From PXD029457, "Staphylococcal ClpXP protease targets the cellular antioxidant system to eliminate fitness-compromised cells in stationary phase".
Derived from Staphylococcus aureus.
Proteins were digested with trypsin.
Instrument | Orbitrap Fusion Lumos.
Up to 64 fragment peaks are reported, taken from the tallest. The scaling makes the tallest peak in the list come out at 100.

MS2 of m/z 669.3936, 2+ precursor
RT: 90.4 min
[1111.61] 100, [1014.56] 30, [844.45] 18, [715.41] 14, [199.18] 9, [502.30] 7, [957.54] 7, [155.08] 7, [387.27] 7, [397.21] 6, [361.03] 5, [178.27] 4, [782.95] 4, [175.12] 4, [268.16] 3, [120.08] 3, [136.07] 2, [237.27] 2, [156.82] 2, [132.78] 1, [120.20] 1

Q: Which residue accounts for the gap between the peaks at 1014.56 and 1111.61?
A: The interval measures 97.05 and matches proline (P), residue mass 97.05.

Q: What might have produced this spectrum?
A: LIPGLENVDIVR
Certainty: confident

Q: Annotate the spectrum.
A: 155.08 -> internal-PG | 175.12 -> y1 | 199.18 -> a2 | 268.16 -> internal-IPG | 387.27 -> y3 | 397.21 -> internal-PGLE | 502.30 -> y4 | 715.41 -> y6 | 844.45 -> y7 | 957.54 -> y8 | 1014.56 -> y9 | 1111.61 -> y10